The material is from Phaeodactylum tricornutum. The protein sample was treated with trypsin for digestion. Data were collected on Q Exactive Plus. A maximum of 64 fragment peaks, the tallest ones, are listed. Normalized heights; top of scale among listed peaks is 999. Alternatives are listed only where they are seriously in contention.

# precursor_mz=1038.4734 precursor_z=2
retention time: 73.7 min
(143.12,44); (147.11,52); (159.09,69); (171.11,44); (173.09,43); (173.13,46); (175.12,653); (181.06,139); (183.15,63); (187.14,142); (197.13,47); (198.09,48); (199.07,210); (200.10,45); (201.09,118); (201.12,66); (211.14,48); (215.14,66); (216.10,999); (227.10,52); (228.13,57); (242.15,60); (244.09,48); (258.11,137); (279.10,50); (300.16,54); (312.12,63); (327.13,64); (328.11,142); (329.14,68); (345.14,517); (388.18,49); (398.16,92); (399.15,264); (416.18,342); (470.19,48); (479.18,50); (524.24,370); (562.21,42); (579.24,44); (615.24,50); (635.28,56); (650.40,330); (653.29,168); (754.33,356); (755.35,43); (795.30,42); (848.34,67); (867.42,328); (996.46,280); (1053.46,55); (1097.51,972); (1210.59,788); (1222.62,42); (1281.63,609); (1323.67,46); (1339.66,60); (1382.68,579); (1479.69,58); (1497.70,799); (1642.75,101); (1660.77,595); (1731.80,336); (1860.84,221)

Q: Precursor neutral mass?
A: 2074.932 Da, the result of (m/z minus 1.00728) times 2.

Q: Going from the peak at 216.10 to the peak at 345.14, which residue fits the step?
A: The observed gap, 129.04, agrees with the residue mass of glutamate (E), 129.04.

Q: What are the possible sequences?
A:
#1 SQEAYDTAITELTESFDR (99%)

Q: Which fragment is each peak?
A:
* 173.09 = TA internal
* 175.12 = y1
* 187.14 = IT-CO internal
* 197.13 = IT-H2O internal
* 198.09 = b2-H2O
* 199.07 = b2-NH3
* 201.09 = EA internal
* 215.14 = IT internal
* 216.10 = b2
* 258.11 = QE internal
* 279.10 = YD internal
* 327.13 = b3-H2O
* 328.11 = b3-NH3
* 329.14 = QEA internal
* 345.14 = b3
* 388.18 = a4
* 398.16 = b4-H2O
* 399.15 = b4-NH3
* 416.18 = b4
* 479.18 = EAYD internal
* 524.24 = y4
* 562.21 = b5-NH3
* 579.24 = b5
* 635.28 = y5-H2O
* 653.29 = y5
* 848.34 = b8-H2O
* 867.42 = y7
* 996.46 = y8
* 1097.51 = y9
* 1210.59 = y10
* 1281.63 = y11
* 1382.68 = y12
* 1479.69 = y13-H2O
* 1497.70 = y13
* 1642.75 = y14-H2O
* 1660.77 = y14
* 1731.80 = y15
* 1860.84 = y16